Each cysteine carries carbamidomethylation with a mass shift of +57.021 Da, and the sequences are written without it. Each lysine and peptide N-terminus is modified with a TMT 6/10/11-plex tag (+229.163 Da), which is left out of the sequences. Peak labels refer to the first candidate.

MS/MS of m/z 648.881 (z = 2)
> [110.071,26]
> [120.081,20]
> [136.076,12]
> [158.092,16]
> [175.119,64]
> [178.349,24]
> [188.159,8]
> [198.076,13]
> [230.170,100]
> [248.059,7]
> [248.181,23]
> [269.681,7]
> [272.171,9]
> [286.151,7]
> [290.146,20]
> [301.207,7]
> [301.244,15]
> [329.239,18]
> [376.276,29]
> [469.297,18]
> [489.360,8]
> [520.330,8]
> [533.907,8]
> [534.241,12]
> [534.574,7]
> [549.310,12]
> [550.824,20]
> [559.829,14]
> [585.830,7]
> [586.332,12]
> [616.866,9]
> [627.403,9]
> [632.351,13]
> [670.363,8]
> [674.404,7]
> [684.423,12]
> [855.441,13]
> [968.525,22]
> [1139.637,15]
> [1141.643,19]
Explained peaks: 175.119 [y1 +R], 670.363 [y8], 855.441 [y10 +GQ], 968.525 [y11 +L], 329.239 [b1 +V], 627.403 [b4 +LGQ], 684.423 [b5 +G], 158.092 [y1-NH3], 301.244 [a1], 230.170 [cleaved tag]
Proposed sequence: VLGQGPGAAAAR
Match probability: 0.90
Chemical formula: C53[13C]4H98N17[15N]O16; Calculated mass: 1295.7513 Da; Intensity explained: 41%; Protein match: PH domain leucine-rich repeat-containing protein phosphatase 1 (PHLPP1, O60346); Protein positions: 247-258; Precursor neutral mass: 1295.747 Da; Stretches of unproven order: G3-Q4, P6-A11

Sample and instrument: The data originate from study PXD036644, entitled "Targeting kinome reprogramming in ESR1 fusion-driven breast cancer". Organisms in this study: Homo sapiens and Mus musculus. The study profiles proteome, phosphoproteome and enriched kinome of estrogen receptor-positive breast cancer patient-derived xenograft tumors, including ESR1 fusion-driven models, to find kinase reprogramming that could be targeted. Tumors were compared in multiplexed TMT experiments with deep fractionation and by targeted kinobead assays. Recorded for this sample: material: patient-derived xenograft tumor; clinical group: ER-positive breast cancer; fraction: 04. Peptides were produced with trypsin as the protease. MS/MS on LTQ Orbitrap, fragmentation by HCD.